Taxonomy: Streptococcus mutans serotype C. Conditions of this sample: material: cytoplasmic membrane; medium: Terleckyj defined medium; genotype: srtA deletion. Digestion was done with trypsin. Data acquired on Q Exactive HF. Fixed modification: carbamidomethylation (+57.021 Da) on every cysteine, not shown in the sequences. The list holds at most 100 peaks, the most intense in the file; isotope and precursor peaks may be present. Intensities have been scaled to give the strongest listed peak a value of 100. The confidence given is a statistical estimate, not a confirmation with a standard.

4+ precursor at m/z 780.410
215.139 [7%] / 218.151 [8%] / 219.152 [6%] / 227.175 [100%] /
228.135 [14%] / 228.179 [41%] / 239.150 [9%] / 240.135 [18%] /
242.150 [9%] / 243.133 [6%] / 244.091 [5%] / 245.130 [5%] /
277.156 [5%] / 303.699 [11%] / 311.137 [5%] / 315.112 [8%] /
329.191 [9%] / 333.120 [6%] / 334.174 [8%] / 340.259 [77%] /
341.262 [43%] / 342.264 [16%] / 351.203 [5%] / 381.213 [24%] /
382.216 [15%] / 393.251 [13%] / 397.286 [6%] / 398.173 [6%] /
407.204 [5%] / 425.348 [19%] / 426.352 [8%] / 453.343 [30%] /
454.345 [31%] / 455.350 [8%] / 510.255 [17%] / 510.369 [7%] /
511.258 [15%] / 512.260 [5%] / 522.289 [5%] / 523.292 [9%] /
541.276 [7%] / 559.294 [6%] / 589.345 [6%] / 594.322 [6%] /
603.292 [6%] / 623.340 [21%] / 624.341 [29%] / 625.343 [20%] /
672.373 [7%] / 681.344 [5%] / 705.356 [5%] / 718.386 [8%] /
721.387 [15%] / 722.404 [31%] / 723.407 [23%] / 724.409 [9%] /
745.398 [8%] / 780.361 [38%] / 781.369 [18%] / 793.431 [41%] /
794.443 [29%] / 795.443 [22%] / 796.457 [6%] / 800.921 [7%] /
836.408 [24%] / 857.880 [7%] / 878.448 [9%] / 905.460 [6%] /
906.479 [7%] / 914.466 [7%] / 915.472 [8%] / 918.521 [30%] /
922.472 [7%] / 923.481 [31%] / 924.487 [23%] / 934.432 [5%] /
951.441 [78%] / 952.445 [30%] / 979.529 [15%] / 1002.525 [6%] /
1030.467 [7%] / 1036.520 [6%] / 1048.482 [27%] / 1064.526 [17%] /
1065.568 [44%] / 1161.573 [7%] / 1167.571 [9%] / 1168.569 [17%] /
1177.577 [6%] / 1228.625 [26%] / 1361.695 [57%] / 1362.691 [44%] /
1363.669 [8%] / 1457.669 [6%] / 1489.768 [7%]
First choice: IIMSNLCSEILQVQKPSLIN[Deamidated]DAQEFVK
Posterior probability: 0.99
Residues the ladder does not order: M3-N5, C7-E9, L11-Q14, P16-L18, A22-Q23, F25-K27
Explained peaks:
- b2+, 227.175
- internal MSN-H2O, 315.112
- internal MSN, 333.120
- y3+, 393.251
- y4+, 522.289
- b5-H2O+, 541.276
- b5+, 559.294
- b6+, 672.373
- y12++, 681.344
- y6+, 721.387
- y13++, 745.398
- y14-NH3++, 800.921
- y7+, 836.408
- y16-NH3++, 914.466
- y8-NH3+, 934.432
- y8+, 951.441
- y8+ iso1, 952.445
- y17++, 979.529
- y26+++, 1002.525
- b9-H2O+, 1030.467
- b9+, 1048.482
- y9+, 1064.526
- b10+, 1161.573
- y12+, 1361.695
- y12+ iso1, 1362.691
- b24++, 1363.669
- y13+, 1489.768